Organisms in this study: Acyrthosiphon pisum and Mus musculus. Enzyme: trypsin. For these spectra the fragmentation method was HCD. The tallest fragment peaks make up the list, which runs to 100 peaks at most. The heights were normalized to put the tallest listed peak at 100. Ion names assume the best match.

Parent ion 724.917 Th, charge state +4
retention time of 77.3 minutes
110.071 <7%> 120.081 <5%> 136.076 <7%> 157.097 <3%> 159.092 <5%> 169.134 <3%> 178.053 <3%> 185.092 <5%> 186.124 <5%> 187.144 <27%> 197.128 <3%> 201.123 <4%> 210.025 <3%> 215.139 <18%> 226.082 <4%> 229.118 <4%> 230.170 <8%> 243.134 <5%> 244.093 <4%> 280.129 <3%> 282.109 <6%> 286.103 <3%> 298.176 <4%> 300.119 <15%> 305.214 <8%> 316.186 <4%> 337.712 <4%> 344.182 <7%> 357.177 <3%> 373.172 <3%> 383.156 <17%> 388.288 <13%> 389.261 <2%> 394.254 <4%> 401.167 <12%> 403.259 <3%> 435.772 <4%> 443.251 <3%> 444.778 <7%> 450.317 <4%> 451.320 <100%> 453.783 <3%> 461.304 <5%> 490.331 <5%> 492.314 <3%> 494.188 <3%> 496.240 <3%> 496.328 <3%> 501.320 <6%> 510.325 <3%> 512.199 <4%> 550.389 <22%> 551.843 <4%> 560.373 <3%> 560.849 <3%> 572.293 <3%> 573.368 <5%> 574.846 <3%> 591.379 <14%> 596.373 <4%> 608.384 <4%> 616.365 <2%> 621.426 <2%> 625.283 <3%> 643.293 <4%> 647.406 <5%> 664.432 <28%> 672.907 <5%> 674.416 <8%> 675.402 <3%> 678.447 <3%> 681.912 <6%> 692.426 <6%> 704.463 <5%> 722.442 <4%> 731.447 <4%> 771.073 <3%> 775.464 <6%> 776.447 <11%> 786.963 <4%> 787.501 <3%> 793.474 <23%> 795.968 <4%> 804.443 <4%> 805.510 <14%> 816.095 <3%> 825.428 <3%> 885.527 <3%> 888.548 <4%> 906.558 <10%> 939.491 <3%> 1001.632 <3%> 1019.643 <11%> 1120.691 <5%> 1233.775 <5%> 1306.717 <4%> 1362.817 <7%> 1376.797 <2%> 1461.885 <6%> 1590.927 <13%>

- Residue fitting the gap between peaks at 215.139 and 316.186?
  The interval measures 101.047 and matches threonine (T), residue mass 101.048.

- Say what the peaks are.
  y1 451.320, y2 550.389, y3 664.432, y4 793.474, y9 1306.717, b2 215.139, b3 316.186, b5 805.510, b5++ 403.259, b6 906.558, b6++ 453.783, b7 1019.643, b7++ 510.325, b8 1120.691, b8++ 560.849, b9 1233.775, b10 1362.817, b10++ 681.912, b11 1461.885, b11++ 731.447, b12 1590.927, b12++ 795.968, y3-NH3 647.406, y4-H2O 775.464, y4-NH3 776.447, b2-H2O 197.128, b3-H2O 298.176, b5-H2O 787.501, b5-H2O++ 394.254, b6-H2O 888.548, b6-H2O++ 444.778, b7-H2O 1001.632, b7-H2O++ 501.320, b8-H2O++ 551.843, b9-H2O++ 608.384, b10-H2O++ 672.907, b11-H2O++ 722.442, b12-H2O++ 786.963, a2 187.144, int(PS-CO) 157.097, int(PS) 185.092, int(EV-CO) 201.123, int(EN-H2O) 226.082, int(EV) 229.118, int(LE) 243.134, int(EN) 244.093, int(PSD-H2O) 282.109, int(PSD) 300.119, int(TLE) 344.182, int(IEN) 357.177, int(PSDT) 401.167, int(TLEV) 443.251, int(GK(tmtpro)) 490.331, int(TGK(tmtpro)-H2O) 573.368, int(TGK(tmtpro)) 591.379, int(PSDTIE) 643.293, int(TGK(tmtpro)T) 692.426, int(LTGK(tmtpro)) 704.463, cleaved tag 305.214

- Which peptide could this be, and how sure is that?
  TLTGK(tmtpro)TITLEVEPSDTIENVK(tmtpro), probability 99%

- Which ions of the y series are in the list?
  y1, y2, y3, y4 and y9.